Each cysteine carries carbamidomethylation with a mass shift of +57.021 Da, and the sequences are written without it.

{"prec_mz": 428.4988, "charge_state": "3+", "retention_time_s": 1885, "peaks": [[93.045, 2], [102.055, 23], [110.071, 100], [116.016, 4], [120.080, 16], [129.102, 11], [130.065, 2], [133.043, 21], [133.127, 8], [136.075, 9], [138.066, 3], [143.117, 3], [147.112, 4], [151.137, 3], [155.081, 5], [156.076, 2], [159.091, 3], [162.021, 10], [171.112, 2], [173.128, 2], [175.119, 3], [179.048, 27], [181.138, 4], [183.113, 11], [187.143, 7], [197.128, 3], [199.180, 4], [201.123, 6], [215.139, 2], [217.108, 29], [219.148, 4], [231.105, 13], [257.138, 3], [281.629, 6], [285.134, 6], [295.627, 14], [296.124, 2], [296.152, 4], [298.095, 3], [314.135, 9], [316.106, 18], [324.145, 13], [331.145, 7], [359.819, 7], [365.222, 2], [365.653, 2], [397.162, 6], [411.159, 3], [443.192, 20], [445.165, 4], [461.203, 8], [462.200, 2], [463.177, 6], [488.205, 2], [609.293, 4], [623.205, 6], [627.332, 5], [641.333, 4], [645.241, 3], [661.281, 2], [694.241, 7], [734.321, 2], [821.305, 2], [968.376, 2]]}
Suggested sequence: HWHEACFHC [firm]
Mods: only the fixed ones | Molecular formula: C56H70N18O14S2 | Calculated mass: 1282.4760 Da | Precursor mass error: -1.1 ppm | Intensity explained: 63% | Bonds covered: 7 of 8 | Protein: Four and a half LIM domains protein 2 (FHL2, Q14192) | Location: 60-68 | Species: Homo sapiens | Order not fixed by the main ion series: H1-W2
Marked peaks: 102.055 = E immonium, 110.071 = H immonium, 120.080 = F immonium, 133.043 = C(cam) immonium, 159.091 = W immonium, 179.048 = y1, 231.105 = b3²⁺, 257.138 = internal FH-CO, 285.134 = internal FH, 295.627 = b4²⁺, 296.152 = a2, 298.095 = y2-H2O, 316.106 = y2, 324.145 = b2, 331.145 = b5²⁺, 411.159 = b6²⁺, 443.192 = b3-H2O, 445.165 = y3-H2O, 461.203 = b3, 463.177 = y3, 623.205 = y4, 661.281 = b5, 694.241 = y5, 821.305 = b6, 968.376 = b7

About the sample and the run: This sample is of Homo sapiens origin. Tandem mass spectra were obtained by HCD.